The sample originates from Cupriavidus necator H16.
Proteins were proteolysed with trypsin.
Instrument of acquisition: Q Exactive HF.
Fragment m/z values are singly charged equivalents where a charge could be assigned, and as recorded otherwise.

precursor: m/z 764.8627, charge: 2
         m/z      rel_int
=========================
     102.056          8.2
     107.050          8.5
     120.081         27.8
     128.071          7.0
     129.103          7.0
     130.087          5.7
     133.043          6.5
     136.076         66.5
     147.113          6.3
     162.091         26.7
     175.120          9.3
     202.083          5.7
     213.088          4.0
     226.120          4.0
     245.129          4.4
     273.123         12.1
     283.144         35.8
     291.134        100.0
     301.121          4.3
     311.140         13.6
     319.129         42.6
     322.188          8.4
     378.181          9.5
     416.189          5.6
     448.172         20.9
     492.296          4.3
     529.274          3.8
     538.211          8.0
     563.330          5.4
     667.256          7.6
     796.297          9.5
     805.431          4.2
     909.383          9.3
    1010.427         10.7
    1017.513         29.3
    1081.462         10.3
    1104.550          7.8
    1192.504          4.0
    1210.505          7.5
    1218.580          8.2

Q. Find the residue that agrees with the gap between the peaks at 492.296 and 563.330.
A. It works out to 71.034, which fits alanine (A) (residue mass 71.037).

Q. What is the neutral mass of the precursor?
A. 1527.711 Da, obtained as 2 × (m/z − 1.00728).

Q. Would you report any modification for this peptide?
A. Negative.

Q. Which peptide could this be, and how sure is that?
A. YFNSPDNQAAVFR
Assignment confidence: very high

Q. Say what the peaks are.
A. 136.076 -> imm. Y; 283.144 -> a2; 1017.513 -> y9; 120.081 -> imm. F; 311.140 -> b2; 175.120 -> y1; 322.188 -> y2; 1218.580 -> y11; 1104.550 -> y10; 563.330 -> y5; 492.296 -> y4; 805.431 -> y7

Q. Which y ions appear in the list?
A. y1, y2, y4, y5, y7, y9, y10 and y11.

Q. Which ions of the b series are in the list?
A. b2.